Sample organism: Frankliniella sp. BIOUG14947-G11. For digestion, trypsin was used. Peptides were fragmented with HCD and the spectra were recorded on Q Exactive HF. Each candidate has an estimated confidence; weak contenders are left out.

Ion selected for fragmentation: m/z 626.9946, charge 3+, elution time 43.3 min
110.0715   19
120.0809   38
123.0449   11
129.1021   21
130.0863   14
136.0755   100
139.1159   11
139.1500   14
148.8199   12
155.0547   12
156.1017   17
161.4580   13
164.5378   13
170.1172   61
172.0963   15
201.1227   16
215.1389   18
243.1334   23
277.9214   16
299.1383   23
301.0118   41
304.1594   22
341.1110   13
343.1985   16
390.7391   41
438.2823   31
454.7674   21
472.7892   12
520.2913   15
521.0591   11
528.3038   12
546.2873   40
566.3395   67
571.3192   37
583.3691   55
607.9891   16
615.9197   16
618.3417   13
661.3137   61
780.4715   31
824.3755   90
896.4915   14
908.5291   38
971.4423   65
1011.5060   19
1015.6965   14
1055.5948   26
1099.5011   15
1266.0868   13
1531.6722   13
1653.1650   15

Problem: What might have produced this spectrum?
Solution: {"RPAIQK[hydroxyisobutyryl]QFYDIEER": "very likely, 90%"}

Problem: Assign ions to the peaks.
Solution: y2 = 304.1594; y4 = 546.2873; y5 = 661.3137; y6 = 824.3755; y7 = 971.4423; y8 = 1099.5011; b4 = 438.2823; b5 = 566.3395; b6 = 780.4715; b6^2 = 390.7391; b7 = 908.5291; b7^2 = 454.7674; b8 = 1055.5948; b8^2 = 528.3038; internal-IE-CO = 215.1389; internal-IE = 243.1334; internal-QK[hydroxyisobutyryl] = 343.1985; immonium F = 120.0809; immonium Y = 136.0755

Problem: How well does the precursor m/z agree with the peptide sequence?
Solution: m/z calculated: 626.9951. Resulting error: -0.8 ppm.

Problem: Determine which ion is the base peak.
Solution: Peak m/z 136.0755 -> immonium Y: the immonium ion of tyrosine.

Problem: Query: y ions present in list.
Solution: y2, y4, y5, y6, y7 and y8.

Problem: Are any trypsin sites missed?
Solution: No missed sites.